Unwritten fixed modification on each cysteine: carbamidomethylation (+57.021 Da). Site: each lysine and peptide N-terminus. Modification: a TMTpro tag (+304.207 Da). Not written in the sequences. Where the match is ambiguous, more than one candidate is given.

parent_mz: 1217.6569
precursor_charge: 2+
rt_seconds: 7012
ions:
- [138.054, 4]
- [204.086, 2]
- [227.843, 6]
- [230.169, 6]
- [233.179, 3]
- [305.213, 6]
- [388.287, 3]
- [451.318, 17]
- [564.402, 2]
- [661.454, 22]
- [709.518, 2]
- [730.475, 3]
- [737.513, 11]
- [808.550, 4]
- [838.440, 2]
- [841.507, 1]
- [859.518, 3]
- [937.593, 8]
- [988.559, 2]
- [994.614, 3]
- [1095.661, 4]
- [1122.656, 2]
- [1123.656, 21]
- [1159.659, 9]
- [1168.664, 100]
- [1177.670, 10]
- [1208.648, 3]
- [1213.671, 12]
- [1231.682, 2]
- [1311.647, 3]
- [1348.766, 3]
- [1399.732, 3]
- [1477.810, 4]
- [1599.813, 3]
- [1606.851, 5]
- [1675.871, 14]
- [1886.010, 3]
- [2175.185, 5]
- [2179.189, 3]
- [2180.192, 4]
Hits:
* KAEGEPQEES[Phospho]PLK (very strong, 99%)
Monoisotopic mass: 2433.2974 Da
Precursor mass error: +0.8 ppm
Bond coverage: 11 of 12
Measured neutral mass: 2433.299 Da
Matched peaks: [(451.318, "y1"), (564.402, "y2"), (661.454, "y3"), (1311.647, "y8"), (737.513, "b1"), (808.550, "b2"), (937.593, "b3"), (994.614, "b4"), (1123.656, "b5"), (1348.766, "b7"), (1477.810, "b8"), (1606.851, "b9"), (730.475, "y4-H3PO4"), (859.518, "y5-H3PO4"), (988.559, "y6-H3PO4"), (1213.671, "y8-H3PO4"), (1399.732, "y10-H3PO4"), (1599.813, "y12-H3PO4"), (1675.871, "b10-H3PO4"), (838.440, "b10-H3PO4++"), (1886.010, "b12-H3PO4"), (709.518, "a1"), (1095.661, "a5"), (1168.664, "parent-H3PO4++"), (1208.648, "parent-H2O++"), (305.213, "tag ion")]

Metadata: Sample: Homo sapiens. Experimental condition: method: TMTpro 18-plex, Orbitrap HCD MS2. Digestion was done with trypsin. Fragmentation = HCD.